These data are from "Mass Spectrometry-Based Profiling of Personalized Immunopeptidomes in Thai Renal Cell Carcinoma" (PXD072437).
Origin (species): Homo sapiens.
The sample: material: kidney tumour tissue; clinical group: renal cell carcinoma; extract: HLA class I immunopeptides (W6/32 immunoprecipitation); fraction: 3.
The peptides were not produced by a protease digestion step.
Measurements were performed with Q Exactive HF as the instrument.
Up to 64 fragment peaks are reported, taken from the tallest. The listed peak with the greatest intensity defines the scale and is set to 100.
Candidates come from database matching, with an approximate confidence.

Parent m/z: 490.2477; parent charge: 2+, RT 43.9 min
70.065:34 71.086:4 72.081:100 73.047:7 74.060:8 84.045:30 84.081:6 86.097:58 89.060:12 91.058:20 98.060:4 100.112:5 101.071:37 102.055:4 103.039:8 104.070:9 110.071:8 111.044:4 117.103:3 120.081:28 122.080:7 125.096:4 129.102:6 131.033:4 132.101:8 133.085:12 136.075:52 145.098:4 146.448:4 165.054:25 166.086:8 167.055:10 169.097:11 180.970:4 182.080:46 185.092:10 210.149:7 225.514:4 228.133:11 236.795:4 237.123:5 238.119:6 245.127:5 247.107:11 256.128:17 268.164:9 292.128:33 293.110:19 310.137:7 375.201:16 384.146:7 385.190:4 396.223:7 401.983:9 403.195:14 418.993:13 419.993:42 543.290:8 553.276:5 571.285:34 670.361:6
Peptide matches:
- PSAFPAVQY | 0.99
Mods: none
Theoretical neutral mass: 978.4811 Da
Precursor mass error: -0.2 ppm
Share of listed intensity explained: 60%
Backbone bonds with an ion: 6 of 8
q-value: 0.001
Organism: Homo sapiens
Order taken from the database: P1-S2, P5-A6
Assignments:
182.080 y1
310.137 y2
185.092 b2
256.128 b3
403.195 b4
571.285 b6
292.128 y2-H2O
293.110 y2-NH3
238.119 b3-H2O
553.276 b6-H2O
228.133 a3
375.201 a4
543.290 a6
169.097 int(PA)
245.127 int(FP)
268.164 int(PAV)
396.223 int(PAVQ)
70.065 imm. P
72.081 imm. V
84.045 imm. Q-NH3
101.071 imm. Q
120.081 imm. F
136.075 imm. Y